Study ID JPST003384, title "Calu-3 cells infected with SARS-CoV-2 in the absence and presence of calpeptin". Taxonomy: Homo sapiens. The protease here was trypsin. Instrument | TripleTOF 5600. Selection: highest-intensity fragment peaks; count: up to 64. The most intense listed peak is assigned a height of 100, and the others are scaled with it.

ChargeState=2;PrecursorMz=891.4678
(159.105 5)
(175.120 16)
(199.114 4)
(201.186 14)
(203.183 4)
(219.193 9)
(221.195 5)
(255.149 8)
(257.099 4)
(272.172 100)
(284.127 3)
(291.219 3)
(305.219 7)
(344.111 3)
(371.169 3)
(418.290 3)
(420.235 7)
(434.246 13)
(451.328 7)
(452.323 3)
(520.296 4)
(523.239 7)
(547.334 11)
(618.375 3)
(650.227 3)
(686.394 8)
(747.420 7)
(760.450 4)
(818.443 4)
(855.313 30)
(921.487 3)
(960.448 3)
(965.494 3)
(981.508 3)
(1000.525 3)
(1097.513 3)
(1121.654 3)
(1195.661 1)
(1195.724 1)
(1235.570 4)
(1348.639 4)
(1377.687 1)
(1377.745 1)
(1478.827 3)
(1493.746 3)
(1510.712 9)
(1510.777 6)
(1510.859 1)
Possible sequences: {"(+304.21)-EIAEAYDVLSDPR": "very strong, 99%"}
Mods: an iTRAQ 8-plex tag on the N-terminus
Theoretical neutral mass: 1780.9150 Da
Precursor error: +3.4 ppm
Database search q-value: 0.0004
Taxon: Homo sapiens
Observed mass: 1780.921 Da
Explained peaks:
(159.105 5) = unknown
(175.120 16) = y1
(199.114 4) = unknown
(201.186 14) = unknown
(203.183 4) = unknown
(219.193 9) = unknown
(221.195 5) = unknown
(255.149 8) = y2-NH3
(257.099 4) = unknown
(272.172 100) = y2
(284.127 3) = unknown
(291.219 3) = unknown
(305.219 7) = unknown
(344.111 3) = unknown
(371.169 3) = unknown
(418.290 3) = unknown
(420.235 7) = unknown
(434.246 13) = unknown
(451.328 7) = unknown
(452.323 3) = unknown
(520.296 4) = unknown
(523.239 7) = unknown
(547.334 11) = b2
(618.375 3) = b3
(650.227 3) = unknown
(686.394 8) = y6
(747.420 7) = b4
(760.450 4) = unknown
(818.443 4) = b5
(855.313 30) = unknown
(921.487 3) = unknown
(960.448 3) = unknown
(965.494 3) = unknown
(981.508 3) = b6
(1000.525 3) = unknown
(1097.513 3) = unknown
(1121.654 3) = unknown
(1195.661 1) = unknown
(1195.724 1) = unknown
(1235.570 4) = y11
(1348.639 4) = unknown
(1377.687 1) = unknown
(1377.745 1) = b10-H2O
(1478.827 3) = unknown
(1493.746 3) = unknown
(1510.712 9) = unknown
(1510.777 6) = b11
(1510.859 1) = unknown